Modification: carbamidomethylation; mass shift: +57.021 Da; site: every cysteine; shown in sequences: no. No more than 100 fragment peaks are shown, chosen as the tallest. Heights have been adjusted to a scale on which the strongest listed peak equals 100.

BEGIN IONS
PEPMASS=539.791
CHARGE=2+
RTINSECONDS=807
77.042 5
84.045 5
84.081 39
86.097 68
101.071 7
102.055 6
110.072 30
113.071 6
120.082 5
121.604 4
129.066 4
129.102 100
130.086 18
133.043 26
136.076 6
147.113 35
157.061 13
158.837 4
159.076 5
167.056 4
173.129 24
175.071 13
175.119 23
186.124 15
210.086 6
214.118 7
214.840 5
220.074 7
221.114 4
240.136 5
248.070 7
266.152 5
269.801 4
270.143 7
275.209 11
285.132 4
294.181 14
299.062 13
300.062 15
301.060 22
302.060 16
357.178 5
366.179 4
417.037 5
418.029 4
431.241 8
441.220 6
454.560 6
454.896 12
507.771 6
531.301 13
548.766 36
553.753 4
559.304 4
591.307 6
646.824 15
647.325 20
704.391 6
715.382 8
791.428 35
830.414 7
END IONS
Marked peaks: 84.08 is immonium K-17; 86.10 is immonium L/I; 129.10 is y1-18; 130.09 is y1-17; 147.11 is y1; 157.06 is b2-18; 175.07 is b2; 270.14 is b3-18; 275.21 is y2; 357.18 is b4-18; 591.31 is y5; 704.39 is y6; 791.43 is y7
Candidate sequences:
1. SSISINSDKK, 99%
Modified residues: none
Elemental formula: C44H79N13O18
Calculated monoisotopic mass: 1077.5666 Da
Bonds covered: 6 of 9
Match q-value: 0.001
Protein: Rab-like protein 6 (A0A7M7HAN5)
Location: 370-379
Order taken from the database: N6-D8

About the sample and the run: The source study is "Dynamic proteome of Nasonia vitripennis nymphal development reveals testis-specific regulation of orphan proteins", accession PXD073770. The origin of the sample is Nasonia vitripennis. The digest was prepared with trypsin. The peptides were measured on Q Exactive HF.